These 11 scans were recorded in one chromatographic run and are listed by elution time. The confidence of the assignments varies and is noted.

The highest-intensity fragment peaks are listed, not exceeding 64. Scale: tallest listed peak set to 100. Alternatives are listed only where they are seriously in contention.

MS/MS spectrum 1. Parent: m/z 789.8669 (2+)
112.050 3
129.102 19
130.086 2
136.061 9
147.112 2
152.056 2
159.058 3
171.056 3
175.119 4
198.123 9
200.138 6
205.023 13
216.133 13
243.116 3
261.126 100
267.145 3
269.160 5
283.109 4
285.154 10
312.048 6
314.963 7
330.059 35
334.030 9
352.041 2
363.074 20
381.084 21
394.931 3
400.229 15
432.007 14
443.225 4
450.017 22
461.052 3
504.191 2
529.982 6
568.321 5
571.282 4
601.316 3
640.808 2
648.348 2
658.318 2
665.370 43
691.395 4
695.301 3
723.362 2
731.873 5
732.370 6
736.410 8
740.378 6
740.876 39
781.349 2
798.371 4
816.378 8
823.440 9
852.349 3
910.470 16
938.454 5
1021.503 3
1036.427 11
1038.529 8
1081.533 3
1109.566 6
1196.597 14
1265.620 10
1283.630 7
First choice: S[+79.9663]KSSAQSSAPPAPGAR
Confidence in the match: high
Other candidates: SKS[+79.9663]SAQSSAPPAPGAR, very low
These differ only in where the modification sits.
Monoisotopic mass: 1577.7199 Da
Neutral mass: 1577.719 Da
Matched peaks, taking the likeliest candidate:
ion	m/z
y1	175.12
b2-H3PO4	198.12
b3-H3PO4	285.15
y4	400.23
b5-H3PO4	443.23
y6	568.32
b6-H3PO4	571.28
y7-NH3	648.35
b7-H3PO4	658.32
y7	665.37
y8	736.41
precursor-H3PO4^2	740.88
precursor-NH3^2	781.35
b9-H3PO4	816.38
y9	823.44
y10	910.47
y11-NH3	1021.50
y11	1038.53
b12-H3PO4	1081.53
y12	1109.57
y13	1196.60
y14-H2O	1265.62
y14	1283.63

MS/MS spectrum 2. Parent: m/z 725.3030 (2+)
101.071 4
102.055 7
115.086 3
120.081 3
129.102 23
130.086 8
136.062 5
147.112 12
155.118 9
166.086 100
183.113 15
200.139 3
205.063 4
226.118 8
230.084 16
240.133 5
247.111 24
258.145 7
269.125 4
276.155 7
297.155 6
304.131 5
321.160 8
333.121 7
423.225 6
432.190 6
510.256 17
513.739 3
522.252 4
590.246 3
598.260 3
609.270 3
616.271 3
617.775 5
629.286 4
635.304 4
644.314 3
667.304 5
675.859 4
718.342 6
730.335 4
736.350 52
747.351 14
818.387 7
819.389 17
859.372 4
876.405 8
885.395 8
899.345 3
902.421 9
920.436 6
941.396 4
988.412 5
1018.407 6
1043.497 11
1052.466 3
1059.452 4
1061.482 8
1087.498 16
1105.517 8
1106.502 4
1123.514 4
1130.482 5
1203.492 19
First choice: VM[+15.9949]GQTT[+79.9663]PESFEK
Confidence in the match: high
Other candidates: none close
Monoisotopic mass: 1448.5895 Da
Neutral mass: 1448.591 Da
Matched peaks:
ion	m/z
imm(Q)	101.07
imm(E)	102.06
imm(F)	120.08
y1-H2O	129.10
y1-NH3	130.09
y1	147.11
b2-CH4SO	183.11
b3-CH4SO	240.13
b2	247.11
y2-H2O	258.15
y2	276.16
b3	304.13
internal-M[+15.9949]GQ	333.12
y3	423.23
b4	432.19
y4	510.26
internal-PESFE	590.25
b6-H3PO4	616.27
y6-H2O	718.34
y6	736.35
y7-H3PO4	819.39
y7-H2O	899.35
y8-H3PO4	920.44
y8	1018.41
y10-H3PO4	1105.52
y10	1203.49

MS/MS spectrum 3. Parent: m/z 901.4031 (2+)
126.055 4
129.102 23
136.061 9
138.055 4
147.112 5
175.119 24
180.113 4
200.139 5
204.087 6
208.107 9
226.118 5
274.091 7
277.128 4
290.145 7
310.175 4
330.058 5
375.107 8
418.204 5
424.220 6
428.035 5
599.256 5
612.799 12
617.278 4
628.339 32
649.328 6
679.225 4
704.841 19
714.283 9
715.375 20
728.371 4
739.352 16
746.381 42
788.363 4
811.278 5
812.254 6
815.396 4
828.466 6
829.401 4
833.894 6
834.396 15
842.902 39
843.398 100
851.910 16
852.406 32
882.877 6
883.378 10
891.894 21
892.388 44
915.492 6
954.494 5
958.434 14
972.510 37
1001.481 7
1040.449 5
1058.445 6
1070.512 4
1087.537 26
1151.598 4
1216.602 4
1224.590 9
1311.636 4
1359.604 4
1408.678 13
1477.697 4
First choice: GSSANASKWS[+79.9663]PPQNYK
Confidence in the match: very high
Other candidates: none close
Monoisotopic mass: 1800.7832 Da
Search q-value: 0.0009
Neutral mass: 1800.792 Da
Matched peaks:
ion	m/z
y1-H2O	129.10
y1	147.11
y2	310.18
y3	424.22
y5	649.33
y6	746.38
y7-H3PO4	815.40
precursor-H3PO4^2	852.41
precursor-H2O^2	892.39
b10-H3PO4	958.43
y8-H3PO4	1001.48
y10-H3PO4	1216.60
Apparently also in the isolation window: QPS[+79.9663]PSHDGSLSPLQDR/2 at m/z 900.90, with y1 175.12, b2 226.12, y2 290.15, y3 418.20, y5 628.34, y6 715.38, y8 915.49, y9 972.51, y10 1087.54, y11 1224.59, y13 1408.68

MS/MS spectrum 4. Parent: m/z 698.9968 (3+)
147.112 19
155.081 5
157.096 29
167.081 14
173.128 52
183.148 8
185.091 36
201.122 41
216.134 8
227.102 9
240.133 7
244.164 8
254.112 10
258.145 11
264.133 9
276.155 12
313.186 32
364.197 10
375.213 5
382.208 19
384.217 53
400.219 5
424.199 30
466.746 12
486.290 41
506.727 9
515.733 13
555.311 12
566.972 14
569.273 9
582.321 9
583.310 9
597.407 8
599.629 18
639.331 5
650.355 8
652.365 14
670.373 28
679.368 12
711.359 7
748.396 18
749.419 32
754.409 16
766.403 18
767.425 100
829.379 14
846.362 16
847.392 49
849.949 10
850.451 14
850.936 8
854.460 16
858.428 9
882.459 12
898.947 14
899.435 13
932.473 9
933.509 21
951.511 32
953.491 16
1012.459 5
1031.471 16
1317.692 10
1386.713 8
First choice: LSPSKS[+79.9663]PSLS[+79.9663]PSPPSPLEK
Confidence in the match: moderate
Other candidates: LSPS[+79.9663]KSPSLS[+79.9663]PSPPSPLEK, very low
These differ only in where the modification sits.
Neutral mass: 2093.969 Da
Matched peaks, taking the likeliest candidate:
ion	m/z
y1	147.11
internal-SP-CO	157.10
internal-SP-H2O	167.08
a2	173.13
internal-SP	185.09
b2	201.12
internal-SK	216.13
y2-H2O	258.15
y2	276.16
internal-PSK	313.19
y7-H2O^2	375.21
y7^2	384.22
internal-SPSK	400.22
y4	486.29
y5-H2O	555.31
b6-H3PO4	582.32
y6-H2O	652.37
y6	670.37
b7-H3PO4	679.37
y7-H2O	749.42
b8-H3PO4	766.40
y7	767.43
y8	854.46
y17-H3PO4^2	898.95
y9	951.51
y13-H3PO4	1317.69

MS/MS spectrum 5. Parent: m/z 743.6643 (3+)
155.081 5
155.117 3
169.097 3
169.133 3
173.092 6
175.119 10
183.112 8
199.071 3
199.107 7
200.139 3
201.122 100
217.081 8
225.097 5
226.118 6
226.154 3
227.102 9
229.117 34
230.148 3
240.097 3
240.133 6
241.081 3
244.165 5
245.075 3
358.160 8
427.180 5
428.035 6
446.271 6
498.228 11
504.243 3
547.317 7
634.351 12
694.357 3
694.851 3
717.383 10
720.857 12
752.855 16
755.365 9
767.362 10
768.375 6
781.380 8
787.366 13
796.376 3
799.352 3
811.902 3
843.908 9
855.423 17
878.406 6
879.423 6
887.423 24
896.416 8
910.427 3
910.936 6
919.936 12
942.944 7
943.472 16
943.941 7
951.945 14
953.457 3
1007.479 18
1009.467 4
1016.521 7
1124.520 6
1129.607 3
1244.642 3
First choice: DLESLS[+79.9663]PREDPEM[+15.9949]STALSR
Confidence in the match: very high
Other candidates: none close
Monoisotopic mass: 2227.9668 Da
Neutral mass: 2227.971 Da
Matched peaks:
ion	m/z
internal-TA-H2O	155.08
internal-TA	173.09
y1	175.12
internal-ES-H2O	199.07
internal-PE-CO	199.11
a2	201.12
internal-ES	217.08
internal-PE	227.10
b2	229.12
internal-ED	245.08
b3	358.16
b4-H2O	427.18
y4	446.27
internal-PRED	498.23
y9^2	504.24
y5	547.32
y6	634.35
y7-CH4SO	717.38
y13-CH4SO^2	720.86
y13^2	752.86
y7	781.38
y14-H3PO4^2	787.37
y15-H3PO4^2	843.91
y16-H3PO4^2	887.42
y8	910.43
y17-H3PO4^2	951.95
y9	1007.48
b10-H3PO4	1124.52

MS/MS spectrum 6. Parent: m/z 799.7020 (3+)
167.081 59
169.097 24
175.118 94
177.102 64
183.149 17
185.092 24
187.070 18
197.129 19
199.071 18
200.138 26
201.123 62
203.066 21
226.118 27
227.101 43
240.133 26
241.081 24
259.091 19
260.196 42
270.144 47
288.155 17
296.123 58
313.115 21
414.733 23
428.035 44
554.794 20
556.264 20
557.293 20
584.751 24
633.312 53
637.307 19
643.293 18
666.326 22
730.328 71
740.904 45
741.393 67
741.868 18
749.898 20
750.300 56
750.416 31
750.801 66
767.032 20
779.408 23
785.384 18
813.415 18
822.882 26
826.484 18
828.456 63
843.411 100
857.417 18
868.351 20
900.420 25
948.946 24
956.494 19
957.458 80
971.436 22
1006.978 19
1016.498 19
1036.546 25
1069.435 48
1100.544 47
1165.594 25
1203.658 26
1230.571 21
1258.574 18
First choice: RSSAGS[+79.9663]LESNVEGSIISSPHM[+15.9949]R
Confidence in the match: low
Other candidates: RSS[+79.9663]AGSLESNVEGSIISSPHM[+15.9949]R, very low; RS[+79.9663]SAGSLESNVEGSIISSPHM[+15.9949]R, very low
These differ only in where the modification sits.
Neutral mass: 2396.084 Da
Matched peaks, taking the likeliest candidate:
ion	m/z
y1	175.12
internal-ISS-H2O	270.14
internal-ISS	288.16
y4	556.26
b11^2	584.75
y5	643.29
y6-CH4SO	666.33
y6	730.33
precursor-H3PO4^3	767.03
y7-CH4SO	779.41
y7	843.41
b8	868.35
y8	956.49
y10-CH4SO	1036.55
b10	1069.44
y10	1100.54
y11-CH4SO	1165.59

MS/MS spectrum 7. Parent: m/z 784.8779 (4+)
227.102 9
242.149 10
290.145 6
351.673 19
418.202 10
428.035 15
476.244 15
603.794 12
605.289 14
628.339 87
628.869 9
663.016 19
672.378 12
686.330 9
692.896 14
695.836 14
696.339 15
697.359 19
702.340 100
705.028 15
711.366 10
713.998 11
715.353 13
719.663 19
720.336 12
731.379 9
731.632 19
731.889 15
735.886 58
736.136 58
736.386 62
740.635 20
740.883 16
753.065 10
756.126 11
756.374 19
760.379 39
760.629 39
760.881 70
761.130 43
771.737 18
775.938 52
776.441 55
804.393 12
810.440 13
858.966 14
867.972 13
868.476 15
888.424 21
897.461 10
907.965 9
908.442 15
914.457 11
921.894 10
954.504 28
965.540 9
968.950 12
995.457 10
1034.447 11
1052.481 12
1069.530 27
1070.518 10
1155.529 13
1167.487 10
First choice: LQGLHRQPGLRQPS[+79.9663]PSHDGSLS[+79.9663]PLQDR
Confidence in the match: very high
Other candidates: none close
Monoisotopic mass: 3135.4765 Da
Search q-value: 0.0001
Neutral mass: 3135.482 Da
Matched peaks:
ion	m/z
b2	242.15
y2	290.15
y3	418.20
y11-H3PO4^2	603.79
y5	628.34
b11^2	628.87
b12^2	692.90
y13-H3PO4^2	695.84
y13-H3PO4^2 13C	696.34
y6-H3PO4	697.36
precursor-H3PO4^4	760.38
precursor-H3PO4^4 13C	760.63
precursor-H3PO4^4 13C2	760.88
precursor-H3PO4^4 13C3	761.13
b14-H3PO4^2	775.94
b14-H3PO4^2 13C	776.44
y7-H3PO4	810.44
b16-H3PO4^2	867.97
b16-H3PO4^2 13C	868.48
b16-H2O^2	907.97
y9-H3PO4	954.50
y8	995.46
y9	1052.48
y10-H3PO4	1069.53
y10	1167.49

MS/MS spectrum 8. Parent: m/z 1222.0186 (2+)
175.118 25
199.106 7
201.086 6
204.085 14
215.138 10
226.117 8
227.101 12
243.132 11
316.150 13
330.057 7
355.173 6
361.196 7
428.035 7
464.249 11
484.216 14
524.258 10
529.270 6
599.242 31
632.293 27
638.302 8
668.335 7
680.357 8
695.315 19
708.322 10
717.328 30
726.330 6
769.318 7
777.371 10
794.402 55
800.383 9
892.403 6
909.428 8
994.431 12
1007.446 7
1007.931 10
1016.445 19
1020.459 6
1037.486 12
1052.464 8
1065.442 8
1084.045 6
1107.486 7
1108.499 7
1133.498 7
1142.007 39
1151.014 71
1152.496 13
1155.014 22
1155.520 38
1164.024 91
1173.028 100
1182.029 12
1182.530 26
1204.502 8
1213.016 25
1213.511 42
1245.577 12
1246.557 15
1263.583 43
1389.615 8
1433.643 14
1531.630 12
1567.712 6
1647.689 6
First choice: ELAPAWEDTS[+79.9663]PEQDNRYWR
Confidence in the match: very high
Other candidates: none close
Monoisotopic mass: 2442.0278 Da
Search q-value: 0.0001
Neutral mass: 2442.023 Da
Matched peaks:
ion	m/z
y1	175.12
internal-PE-CO	199.11
a2	215.14
internal-PE	227.10
b2	243.13
internal-PAW	355.17
y2	361.20
b5-H2O	464.25
internal-PAWE	484.22
y3	524.26
internal-PAWED	599.24
y9^2	632.29
b6	668.34
y4	680.36
y11-H3PO4^2	717.33
y5-NH3	777.37
y5	794.40
y6-NH3	892.40
y6	909.43
y16-H3PO4^2	1016.45
y7-NH3	1020.46
y7	1037.49
y16^2	1065.44
y18-H3PO4^2	1108.50
precursor-H3PO4^2	1173.03
precursor-H2O^2	1213.02
precursor-NH3^2	1213.51
y9-H2O	1245.58
y9-NH3	1246.56
y9	1263.58
y11-H3PO4	1433.64
y11	1531.63

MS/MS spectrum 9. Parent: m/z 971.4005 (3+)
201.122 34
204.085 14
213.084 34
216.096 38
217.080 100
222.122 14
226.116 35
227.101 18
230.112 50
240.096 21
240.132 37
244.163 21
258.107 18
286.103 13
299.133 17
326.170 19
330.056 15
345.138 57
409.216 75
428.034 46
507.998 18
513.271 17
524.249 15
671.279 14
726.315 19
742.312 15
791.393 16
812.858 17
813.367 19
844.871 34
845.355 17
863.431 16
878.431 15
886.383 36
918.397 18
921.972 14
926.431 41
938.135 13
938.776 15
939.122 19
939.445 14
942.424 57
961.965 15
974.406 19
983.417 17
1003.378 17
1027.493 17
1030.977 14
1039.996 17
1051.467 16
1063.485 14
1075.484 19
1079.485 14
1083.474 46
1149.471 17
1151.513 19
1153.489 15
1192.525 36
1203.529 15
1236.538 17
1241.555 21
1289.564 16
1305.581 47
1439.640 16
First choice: SEQSSMSIEFGQES[+79.9663]PEHSLAM[+15.9949]DFSR
Confidence in the match: high
Other candidates: none close
Monoisotopic mass: 2911.1678 Da
Neutral mass: 2911.180 Da
Matched peaks:
ion	m/z
b2	217.08
b3	345.14
y3	409.22
y5	671.28
y6	742.31
y7-CH4SO	791.39
y15-H3PO4^2	844.87
y8-CH4SO	878.43
y16-H3PO4^2	918.40
y8	942.42
y9	1079.49
y11	1305.58

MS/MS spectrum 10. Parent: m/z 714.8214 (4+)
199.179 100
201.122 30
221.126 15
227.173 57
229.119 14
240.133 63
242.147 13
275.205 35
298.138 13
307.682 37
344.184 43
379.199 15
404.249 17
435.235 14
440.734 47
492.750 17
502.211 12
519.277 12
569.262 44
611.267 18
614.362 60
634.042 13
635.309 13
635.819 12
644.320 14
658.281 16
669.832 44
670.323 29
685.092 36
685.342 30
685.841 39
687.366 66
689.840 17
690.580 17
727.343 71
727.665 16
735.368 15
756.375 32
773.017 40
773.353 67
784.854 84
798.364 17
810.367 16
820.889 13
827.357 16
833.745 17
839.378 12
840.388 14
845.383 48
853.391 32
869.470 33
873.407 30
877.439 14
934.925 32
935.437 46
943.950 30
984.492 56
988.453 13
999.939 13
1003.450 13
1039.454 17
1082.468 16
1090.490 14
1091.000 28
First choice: LLSQHS[+79.9663]IEYHDDELSELRGESYR
Confidence in the match: moderate
Other candidates: LLS[+79.9663]QHSIEYHDDELSELRGESYR, very low
These differ only in where the modification sits.
Neutral mass: 2855.256 Da
Matched peaks, taking the likeliest candidate:
ion	m/z
a2	199.18
b2	227.17
y7^2	440.73
y14^3	569.26
y5	611.27
y21^4	658.28
y11^2	669.83
y12^2	727.34
y13^2	784.85
b21^3	840.39
y14^2	853.39
y15^2	934.93
b8	988.45
y18-H3PO4^2	1090.49
y18-H3PO4^2 13C	1091.00

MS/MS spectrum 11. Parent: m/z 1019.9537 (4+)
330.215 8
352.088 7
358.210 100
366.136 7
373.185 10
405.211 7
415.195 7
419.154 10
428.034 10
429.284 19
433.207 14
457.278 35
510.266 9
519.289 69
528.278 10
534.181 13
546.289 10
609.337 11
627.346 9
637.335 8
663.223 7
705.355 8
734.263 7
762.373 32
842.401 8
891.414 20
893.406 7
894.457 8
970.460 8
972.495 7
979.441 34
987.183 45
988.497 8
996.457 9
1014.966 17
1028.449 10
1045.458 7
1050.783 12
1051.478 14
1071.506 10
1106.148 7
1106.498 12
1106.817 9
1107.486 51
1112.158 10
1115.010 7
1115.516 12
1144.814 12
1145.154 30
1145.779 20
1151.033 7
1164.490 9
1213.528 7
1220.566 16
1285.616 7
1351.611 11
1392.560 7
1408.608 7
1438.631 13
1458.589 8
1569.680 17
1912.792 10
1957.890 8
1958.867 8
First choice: STPFIVPSS[+79.9663]PTEQEGRQDKPMDMSMLSEEGGEPFQK
Confidence in the match: moderate
Other candidates: STPFIVPS[+79.9663]SPTEQEGRQDKPMDMSMLSEEGGEPFQK, very low; STPFIVPSSPT[+79.9663]EQEGRQDKPMDMSMLSEEGGEPFQK, very low
These differ only in where the modification sits.
Neutral mass: 4075.786 Da
Matched peaks, taking the likeliest candidate:
ion	m/z
internal-PSS[+79.9663]	352.09
internal-PFI	358.21
internal-PFQ	373.19
y3-NH3	405.21
b4-H2O	415.20
b4	433.21
internal-PFIV	457.28
y4	519.29
b5-H2O	528.28
b5	546.29
b6-H2O	627.35
y6	705.36
y7	762.37
y8	891.41
y10	1107.49
y30^3	1144.81
y30^3 13C	1145.15
y11	1220.57
y12	1351.61
y13	1438.63
y14	1569.68
y17	1912.79

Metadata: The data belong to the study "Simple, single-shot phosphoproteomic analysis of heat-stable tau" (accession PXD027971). Organisms in this study: Macaca mulatta and Rattus norvegicus. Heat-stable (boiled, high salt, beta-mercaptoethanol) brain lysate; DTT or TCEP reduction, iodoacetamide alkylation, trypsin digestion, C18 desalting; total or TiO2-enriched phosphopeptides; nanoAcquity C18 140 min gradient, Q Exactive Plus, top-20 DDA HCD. Conditions of this sample: material: dorsolateral prefrontal cortex; time: 28.6 years of age; age group: aged; extract: heat-stable fraction, TiO2 phosphopeptide enrichment. Proteolytic enzyme: trypsin.